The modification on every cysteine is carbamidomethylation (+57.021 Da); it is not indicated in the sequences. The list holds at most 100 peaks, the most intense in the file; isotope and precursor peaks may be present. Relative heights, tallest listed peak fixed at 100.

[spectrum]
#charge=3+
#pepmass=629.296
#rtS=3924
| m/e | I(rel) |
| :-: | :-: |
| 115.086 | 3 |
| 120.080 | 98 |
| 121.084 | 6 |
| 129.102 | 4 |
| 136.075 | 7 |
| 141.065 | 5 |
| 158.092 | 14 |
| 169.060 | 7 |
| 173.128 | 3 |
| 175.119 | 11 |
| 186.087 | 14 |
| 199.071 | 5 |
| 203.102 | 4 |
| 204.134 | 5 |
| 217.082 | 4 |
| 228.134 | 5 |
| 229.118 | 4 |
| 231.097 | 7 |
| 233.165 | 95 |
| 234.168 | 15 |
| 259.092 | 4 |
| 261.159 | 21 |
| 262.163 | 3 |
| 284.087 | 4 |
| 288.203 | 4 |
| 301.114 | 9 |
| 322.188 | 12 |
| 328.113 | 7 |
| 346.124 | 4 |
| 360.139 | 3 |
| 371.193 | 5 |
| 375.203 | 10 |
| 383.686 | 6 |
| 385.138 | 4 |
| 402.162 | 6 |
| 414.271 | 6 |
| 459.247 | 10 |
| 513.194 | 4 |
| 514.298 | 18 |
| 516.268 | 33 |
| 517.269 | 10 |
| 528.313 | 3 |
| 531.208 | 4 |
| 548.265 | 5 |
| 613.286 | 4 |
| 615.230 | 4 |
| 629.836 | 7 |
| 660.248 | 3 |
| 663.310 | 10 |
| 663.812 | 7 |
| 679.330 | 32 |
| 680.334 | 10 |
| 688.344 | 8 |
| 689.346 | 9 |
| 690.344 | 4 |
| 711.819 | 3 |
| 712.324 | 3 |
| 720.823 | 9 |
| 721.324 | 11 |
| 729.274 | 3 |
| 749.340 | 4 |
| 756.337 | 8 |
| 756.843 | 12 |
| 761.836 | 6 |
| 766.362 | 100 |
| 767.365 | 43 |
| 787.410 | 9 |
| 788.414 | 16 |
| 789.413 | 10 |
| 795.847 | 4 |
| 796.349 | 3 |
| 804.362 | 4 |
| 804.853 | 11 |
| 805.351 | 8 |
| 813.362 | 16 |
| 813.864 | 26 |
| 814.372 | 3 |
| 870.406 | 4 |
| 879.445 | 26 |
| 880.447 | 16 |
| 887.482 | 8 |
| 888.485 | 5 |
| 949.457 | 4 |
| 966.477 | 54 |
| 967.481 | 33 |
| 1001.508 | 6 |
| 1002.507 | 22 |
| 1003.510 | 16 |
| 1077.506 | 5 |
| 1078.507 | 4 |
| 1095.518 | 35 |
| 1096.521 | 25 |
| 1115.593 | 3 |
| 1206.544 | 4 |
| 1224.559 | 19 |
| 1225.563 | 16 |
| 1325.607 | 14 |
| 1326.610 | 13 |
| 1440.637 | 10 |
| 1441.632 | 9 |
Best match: FLNADTEESISYGHFR
Confidence: 0.99
Other possibilities: none
Matched intensity: 81%
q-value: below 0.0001
Species: Pisum sativum
Residues the ladder does not order: F1-L2
Peaks accounted for: y1+ +R = 175.12 | y2+ +F = 322.19 | y3+ +H = 459.25 | y4+ +G = 516.27 | y5+ +Y = 679.33 | y6+ +S = 766.36 | y6++ = 383.69 | y7+ +I = 879.45 | y8+ +S = 966.48 | y9+ +E = 1095.52 | y9++ = 548.27 | y10+ +E = 1224.56 | y11+ +T = 1325.61 | y11++ = 663.31 | y12+ +D = 1440.64 | y12++ = 720.82 | y13++ +A = 756.34 | y14++ +N = 813.36 | b2+ +FL = 261.16 | b3+ +N = 375.20 | y1-NH3+ = 158.09 | y6-NH3+ = 749.34 | y8-NH3+ = 949.46 | y9-H2O+ = 1077.51 | y10-H2O+ = 1206.54 | y12-H2O++ = 711.82 | y14-H2O++ = 804.36 | y14-NH3++ = 804.85 | a2+ = 233.17 | int. NA = 186.09 | int. DT-H2O = 199.07 | int. TE-CO = 203.10 | int. DT = 217.08 | int. LN = 228.13 | int. TE = 231.10 | int. EE = 259.09 | int. NAD = 301.11 | int. DTE-H2O = 328.11 | int. DTE = 346.12 | int. TEE = 360.14 | int. NADT = 402.16 | imm. F = 120.08 | imm. Y = 136.08 | imm. F isotope = 121.08 | a2+ isotope = 234.17 | b2+ isotope = 262.16 | y4+ isotope = 517.27 | y11++ isotope = 663.81 | y5+ isotope = 680.33 | y12-H2O++ isotope = 712.32 | y12++ isotope = 721.32 | y13++ isotope = 756.84 | y6+ isotope = 767.37 | y14-NH3++ isotope = 805.35 | y14++ isotope = 813.86 | y14++ 2nd isotope = 814.37 | y7+ isotope = 880.45 | y8+ isotope = 967.48 | y9-H2O+ isotope = 1078.51 | y9+ isotope = 1096.52 | y10+ isotope = 1225.56 | y11+ isotope = 1326.61 | y12+ isotope = 1441.63
Probably mixed in: AAIDVVCNPLGK (2+, m/z 628.84): y2+ = 204.13 | b4+ = 371.19 | y4+ = 414.27 | y5+ = 528.31 | y6+ = 688.34 | y7+ = 787.41 | y9+ = 1001.51

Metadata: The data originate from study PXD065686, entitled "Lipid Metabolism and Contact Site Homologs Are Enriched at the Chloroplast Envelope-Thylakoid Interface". Taxonomy: Lathyrus oleraceus. Sample details: material: chloroplast membrane fraction; extract: sucrose gradient membrane fraction, in-gel tryptic digest. The peptides result from digestion with trypsin. These spectra were measured on Orbitrap Eclipse.